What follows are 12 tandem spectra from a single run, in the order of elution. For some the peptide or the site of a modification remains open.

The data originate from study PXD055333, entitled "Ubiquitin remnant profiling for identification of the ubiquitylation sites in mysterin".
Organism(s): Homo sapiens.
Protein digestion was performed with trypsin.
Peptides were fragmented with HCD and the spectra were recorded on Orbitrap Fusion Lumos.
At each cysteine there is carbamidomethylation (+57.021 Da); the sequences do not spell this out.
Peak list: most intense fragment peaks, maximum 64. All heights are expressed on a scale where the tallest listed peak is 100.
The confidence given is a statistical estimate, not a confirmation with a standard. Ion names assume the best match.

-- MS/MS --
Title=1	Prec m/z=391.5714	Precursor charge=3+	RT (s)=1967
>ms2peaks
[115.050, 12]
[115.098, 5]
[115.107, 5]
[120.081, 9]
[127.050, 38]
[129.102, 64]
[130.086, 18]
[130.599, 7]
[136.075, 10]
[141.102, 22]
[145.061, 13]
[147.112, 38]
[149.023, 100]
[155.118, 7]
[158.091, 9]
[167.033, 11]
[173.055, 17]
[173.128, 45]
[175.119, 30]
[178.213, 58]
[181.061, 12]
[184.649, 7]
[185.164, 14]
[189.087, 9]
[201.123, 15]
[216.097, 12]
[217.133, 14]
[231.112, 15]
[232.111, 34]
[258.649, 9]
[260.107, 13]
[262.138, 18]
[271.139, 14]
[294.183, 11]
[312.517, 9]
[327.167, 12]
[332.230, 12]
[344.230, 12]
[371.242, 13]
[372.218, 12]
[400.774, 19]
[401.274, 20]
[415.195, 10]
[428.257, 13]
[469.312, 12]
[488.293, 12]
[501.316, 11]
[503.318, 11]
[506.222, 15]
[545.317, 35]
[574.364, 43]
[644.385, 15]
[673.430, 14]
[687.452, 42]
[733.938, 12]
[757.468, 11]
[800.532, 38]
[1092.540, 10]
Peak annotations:
y1 +K	147.112
y3 +GK	332.230
y4 +K(gg)	574.364
y5 +L	687.452
y5^2+	344.230
y6 +L	800.532
y6^2+	400.774
b2 +GD	173.055
y1-H2O	129.102
y1-NH3	130.086
a2	145.061
LLK(gg) internal	469.312
y6^2+ isotope	401.274
Peptide: GDTVLLK(gg)GKK
Confidence: 85%
Runners-up: GDTVLLKGK(gg)K, probability 10%
Same sequence; the site is what is uncertain.
Modifications: a diglycine remnant of ubiquitin on K7
Protein match: Transitional endoplasmic reticulum ATPase (VCP, P55072)

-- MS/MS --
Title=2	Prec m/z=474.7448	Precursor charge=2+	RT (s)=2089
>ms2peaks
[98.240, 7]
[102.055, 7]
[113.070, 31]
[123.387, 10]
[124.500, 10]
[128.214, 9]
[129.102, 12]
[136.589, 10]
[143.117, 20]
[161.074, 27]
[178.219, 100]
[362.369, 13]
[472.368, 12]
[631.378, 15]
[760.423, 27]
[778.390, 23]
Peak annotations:
y4	631.378
y5 +E	760.423
y1-H2O	129.102
a2	161.074
imm(E)	102.055
Peptide: GMEELK(gg)K
Confidence: 85%
Runners-up: none
Modifications: a diglycine remnant of ubiquitin on K6
Protein match: Transcription elongation regulator 1 (TCERG1, O14776)

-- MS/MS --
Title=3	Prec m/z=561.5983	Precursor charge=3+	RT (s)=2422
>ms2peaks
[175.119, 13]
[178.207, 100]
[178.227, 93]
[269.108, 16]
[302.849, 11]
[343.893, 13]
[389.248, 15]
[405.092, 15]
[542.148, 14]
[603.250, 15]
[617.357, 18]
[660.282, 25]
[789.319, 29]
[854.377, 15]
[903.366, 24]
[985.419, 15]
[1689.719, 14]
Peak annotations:
y2 +K(gg)K	389.248
y4 +DI	617.357
b5	603.250
b6 +G	660.282
b7 +E	789.319
b8 +N	903.366
Peptide: MRAEDGENYDIK(gg)K
Confidence: 98%
Runners-up: none
Modifications: a diglycine remnant of ubiquitin on K12
Protein match: Tubulin-specific chaperone A (TBCA, O75347)

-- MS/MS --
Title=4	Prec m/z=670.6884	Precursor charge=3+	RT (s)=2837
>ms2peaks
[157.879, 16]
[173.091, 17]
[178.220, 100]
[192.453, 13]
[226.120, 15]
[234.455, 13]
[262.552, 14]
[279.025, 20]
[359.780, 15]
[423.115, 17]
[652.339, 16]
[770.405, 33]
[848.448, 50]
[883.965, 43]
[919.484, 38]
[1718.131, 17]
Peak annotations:
y12^2+	770.405
y14^2+ +GV	848.448
y15^2+ +A	883.965
y16^2+ +A	919.484
b2 +AT	173.091
b3-H2O	226.120
Peptide: ATAAGVKQTESTSFLEK(gg)K
Confidence: 25%
Runners-up: ATAAGVK(gg)QTESTSFLEKK, probability 20%; ATAAGVKQTESTSFLEKK(gg), probability 15%
Same sequence; the site is what is uncertain.

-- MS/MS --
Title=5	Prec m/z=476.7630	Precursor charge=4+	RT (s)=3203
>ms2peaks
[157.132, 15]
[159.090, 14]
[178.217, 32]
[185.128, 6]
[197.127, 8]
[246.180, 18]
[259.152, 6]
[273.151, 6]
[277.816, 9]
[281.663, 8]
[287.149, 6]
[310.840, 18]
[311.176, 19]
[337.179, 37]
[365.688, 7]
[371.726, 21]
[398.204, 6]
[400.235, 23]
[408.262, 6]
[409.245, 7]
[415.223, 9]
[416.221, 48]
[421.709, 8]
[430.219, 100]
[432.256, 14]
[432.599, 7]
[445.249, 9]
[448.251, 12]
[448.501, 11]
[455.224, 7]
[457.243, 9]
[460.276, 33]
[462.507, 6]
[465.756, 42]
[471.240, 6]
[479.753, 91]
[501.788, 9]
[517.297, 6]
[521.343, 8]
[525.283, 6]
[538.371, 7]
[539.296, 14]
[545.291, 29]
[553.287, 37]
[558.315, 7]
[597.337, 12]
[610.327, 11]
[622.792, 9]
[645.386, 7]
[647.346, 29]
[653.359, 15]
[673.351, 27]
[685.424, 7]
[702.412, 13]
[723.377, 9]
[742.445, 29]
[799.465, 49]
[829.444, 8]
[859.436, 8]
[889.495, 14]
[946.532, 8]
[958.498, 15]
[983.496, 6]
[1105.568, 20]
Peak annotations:
y4	545.291
y4^2+	273.151
y5 +Q	673.351
y5^2+	337.179
y6^2+ +G	365.688
y7 +V	829.444
y7^2+	415.223
Peptide: LFLEMLEAKVGQEQLR
Confidence: 60%
Runners-up: none

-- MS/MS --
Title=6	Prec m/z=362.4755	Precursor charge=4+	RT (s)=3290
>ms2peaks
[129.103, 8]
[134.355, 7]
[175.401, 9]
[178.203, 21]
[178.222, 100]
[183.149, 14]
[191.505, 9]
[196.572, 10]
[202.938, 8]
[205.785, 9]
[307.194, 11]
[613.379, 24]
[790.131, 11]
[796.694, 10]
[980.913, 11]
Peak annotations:
y4	613.379
y4^2+	307.194
Peptide: KGPELPLVPVK(gg)R
Confidence: 60%
Runners-up: none

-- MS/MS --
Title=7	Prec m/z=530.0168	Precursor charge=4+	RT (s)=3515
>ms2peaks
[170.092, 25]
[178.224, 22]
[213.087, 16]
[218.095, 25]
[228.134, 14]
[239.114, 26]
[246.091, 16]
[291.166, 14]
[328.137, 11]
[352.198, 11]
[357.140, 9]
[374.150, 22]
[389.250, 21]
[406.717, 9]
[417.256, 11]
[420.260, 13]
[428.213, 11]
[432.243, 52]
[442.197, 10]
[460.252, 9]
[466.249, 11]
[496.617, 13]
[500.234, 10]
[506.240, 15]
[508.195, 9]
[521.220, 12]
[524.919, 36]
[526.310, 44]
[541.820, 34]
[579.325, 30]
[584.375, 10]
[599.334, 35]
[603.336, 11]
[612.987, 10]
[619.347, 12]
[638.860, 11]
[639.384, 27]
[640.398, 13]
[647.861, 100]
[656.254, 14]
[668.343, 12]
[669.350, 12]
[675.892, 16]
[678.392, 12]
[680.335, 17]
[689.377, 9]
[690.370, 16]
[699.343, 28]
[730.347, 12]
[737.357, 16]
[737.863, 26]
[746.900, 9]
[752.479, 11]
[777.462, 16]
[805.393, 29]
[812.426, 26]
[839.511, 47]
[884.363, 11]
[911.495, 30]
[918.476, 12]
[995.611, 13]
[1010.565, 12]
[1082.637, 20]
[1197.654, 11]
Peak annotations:
y2 +K(gg)K	389.250
y3 +H	526.310
y5 +LL	752.479
y6 +S	839.511
y6^2+	420.260
y8 +GV	995.611
y9 +S	1082.637
y9^2+	541.820
y10 +D	1197.654
y10^2+	599.334
y11^2+ +P	647.861
y11^3+	432.243
y17^3+	668.343
b2 +NM	246.091
b3 +Q	374.150
b4 +F	521.220
y11-H2O^2+	638.860
y12-H2O^2+	689.377
y13-NH3^2+	746.900
a2	218.095
PD internal	213.087
PDSG internal	357.140
Peptide: NMQFSNTPDSGVSLLHK(gg)K
Confidence: 98%
Runners-up: none
Modifications: a diglycine remnant of ubiquitin on K17
Protein match: Intersectin-2 (ITSN2, Q9NZM3)

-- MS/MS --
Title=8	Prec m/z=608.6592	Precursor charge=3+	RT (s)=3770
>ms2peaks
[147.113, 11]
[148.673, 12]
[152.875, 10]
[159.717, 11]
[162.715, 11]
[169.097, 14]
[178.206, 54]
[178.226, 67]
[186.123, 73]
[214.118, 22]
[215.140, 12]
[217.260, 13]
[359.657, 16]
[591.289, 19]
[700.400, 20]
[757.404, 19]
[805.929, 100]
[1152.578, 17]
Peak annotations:
y1 +K	147.113
y12^2+	757.404
y13^2+ +P	805.929
b2 +NV	214.118
a2	186.123
Peptide: NVPNLHVMK(gg)AMQSLK
Confidence: 55%
Runners-up: none

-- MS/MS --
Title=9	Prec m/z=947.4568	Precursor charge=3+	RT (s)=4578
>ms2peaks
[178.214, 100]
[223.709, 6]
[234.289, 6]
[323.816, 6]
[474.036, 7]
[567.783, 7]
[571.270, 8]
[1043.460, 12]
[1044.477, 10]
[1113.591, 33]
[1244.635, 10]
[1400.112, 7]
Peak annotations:
y8	1113.591
y9 +M	1244.635
b8	1043.460
Peptide: VWAHYEEQPVEEVMPVLEEK(gg)ER
Confidence: 60%
Runners-up: none

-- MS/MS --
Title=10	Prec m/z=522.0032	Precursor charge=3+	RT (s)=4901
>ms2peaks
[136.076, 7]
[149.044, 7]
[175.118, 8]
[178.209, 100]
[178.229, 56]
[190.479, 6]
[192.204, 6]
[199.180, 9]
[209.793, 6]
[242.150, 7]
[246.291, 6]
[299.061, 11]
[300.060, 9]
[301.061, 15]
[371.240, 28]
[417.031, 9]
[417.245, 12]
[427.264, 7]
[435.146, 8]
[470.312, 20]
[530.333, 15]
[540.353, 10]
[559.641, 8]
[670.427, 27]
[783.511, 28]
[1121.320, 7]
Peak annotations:
y1 +R	175.118
y3 +PV	371.240
y4 +V	470.312
y6 +SI	670.427
y7 +L	783.511
b3 +GAI	242.150
LAK(gg) internal	427.264
ILAK(gg) internal	540.353
Peptide: GAIILAK(gg)LSIVPVR
Confidence: 90%
Runners-up: none
Modifications: a diglycine remnant of ubiquitin on K7
Protein match: Small ribosomal subunit protein uS5 (RPS2, P15880)

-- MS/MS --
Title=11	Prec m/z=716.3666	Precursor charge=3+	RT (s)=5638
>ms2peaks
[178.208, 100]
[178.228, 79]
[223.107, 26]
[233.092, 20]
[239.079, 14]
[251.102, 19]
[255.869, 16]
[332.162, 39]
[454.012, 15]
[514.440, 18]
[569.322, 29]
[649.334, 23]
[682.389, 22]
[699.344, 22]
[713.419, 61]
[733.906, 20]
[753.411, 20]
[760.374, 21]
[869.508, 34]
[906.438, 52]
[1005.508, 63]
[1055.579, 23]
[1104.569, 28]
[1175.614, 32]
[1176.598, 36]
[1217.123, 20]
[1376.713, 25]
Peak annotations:
y4	649.334
y6 +EQ	906.438
y7 +V	1005.508
y8 +V	1104.569
y9 +A	1175.614
b2 +YS	251.102
y5-NH3	760.374
b2-H2O	233.092
b3-H2O	332.162
a2	223.107
Peptide: YSVFFQSLAVVEQEMK(gg)K
Confidence: 85%
Runners-up: none
Modifications: a diglycine remnant of ubiquitin on K16
Protein match: 26S proteasome non-ATPase regulatory subunit 6 (PSMD6, Q15008)

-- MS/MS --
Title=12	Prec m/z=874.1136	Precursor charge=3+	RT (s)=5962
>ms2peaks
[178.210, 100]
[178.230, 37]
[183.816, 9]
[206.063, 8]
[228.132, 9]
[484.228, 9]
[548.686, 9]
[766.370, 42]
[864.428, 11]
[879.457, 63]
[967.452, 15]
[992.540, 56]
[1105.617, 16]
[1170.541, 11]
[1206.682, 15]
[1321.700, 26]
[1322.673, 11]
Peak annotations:
y6	766.370
y7 +I	879.457
y8 +L	992.540
y9 +L	1105.617
y10 +T	1206.682
y11 +D	1321.700
b2 +QV	228.132
b8-NH3	967.452
b8-NH3^2+	484.228
Peptide: QVEK(gg)ANEAMAIDTLLISDELFR
Confidence: 90%
Runners-up: none
Modifications: a diglycine remnant of ubiquitin on K4
Protein match: Protein pelota homolog (PELO, Q9BRX2)